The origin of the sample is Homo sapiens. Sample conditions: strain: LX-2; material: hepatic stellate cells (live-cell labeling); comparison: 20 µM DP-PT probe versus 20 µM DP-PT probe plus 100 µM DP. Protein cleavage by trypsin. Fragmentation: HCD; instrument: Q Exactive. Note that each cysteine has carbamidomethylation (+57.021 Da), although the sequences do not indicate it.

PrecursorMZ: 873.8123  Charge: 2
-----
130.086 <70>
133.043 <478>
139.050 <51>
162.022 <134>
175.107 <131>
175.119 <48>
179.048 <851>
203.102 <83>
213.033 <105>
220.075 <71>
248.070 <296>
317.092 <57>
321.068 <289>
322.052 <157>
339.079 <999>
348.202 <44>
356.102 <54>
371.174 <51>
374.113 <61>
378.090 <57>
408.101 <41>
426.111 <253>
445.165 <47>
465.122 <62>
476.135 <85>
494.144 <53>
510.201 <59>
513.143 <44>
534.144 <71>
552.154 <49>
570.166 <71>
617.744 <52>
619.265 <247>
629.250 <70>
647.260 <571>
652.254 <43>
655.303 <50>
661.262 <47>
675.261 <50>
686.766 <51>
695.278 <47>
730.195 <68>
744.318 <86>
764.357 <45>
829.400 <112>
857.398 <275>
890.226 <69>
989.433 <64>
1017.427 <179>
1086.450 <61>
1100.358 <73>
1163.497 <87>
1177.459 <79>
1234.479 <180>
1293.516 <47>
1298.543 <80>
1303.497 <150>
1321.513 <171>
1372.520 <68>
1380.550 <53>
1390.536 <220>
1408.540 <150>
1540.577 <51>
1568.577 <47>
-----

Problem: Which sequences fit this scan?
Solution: TTCFHPICCGSSCC [99%]

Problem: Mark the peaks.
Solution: 133.04 = imm(C(cam)), 175.11 = a2, 179.05 = y1, 203.10 = b2, 220.08 = internal SC-CO, 248.07 = internal SC, 321.07 = y2-H2O, 339.08 = y2, 348.20 = internal HPI, 371.17 = internal PIC, 378.09 = internal CCG, 408.10 = y3-H2O, 426.11 = y3, 445.17 = internal CFH, 465.12 = internal CCGS, 510.20 = b4, 513.14 = y4, 552.15 = y5-H2O, 570.17 = y5, 617.74 = b10²⁺, 619.27 = a5, 629.25 = b5-H2O, 647.26 = b5, 652.25 = b11-H2O²⁺, 661.26 = b11²⁺, 675.26 = internal PICCGS, 730.20 = y6, 744.32 = b6, 829.40 = a7, 857.40 = b7, 890.23 = y7, 989.43 = a8, 1017.43 = b8, 1100.36 = y9, 1177.46 = b9, 1234.48 = b10, 1293.52 = a11, 1303.50 = b11-H2O, 1321.51 = b11, 1380.55 = a12, 1390.54 = b12-H2O, 1408.54 = b12, 1540.58 = a13, 1568.58 = b13

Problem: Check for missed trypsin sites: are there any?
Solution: No site was missed.

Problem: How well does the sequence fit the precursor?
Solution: Theoretical m/z = 873.8117, thus error = +0.7 ppm.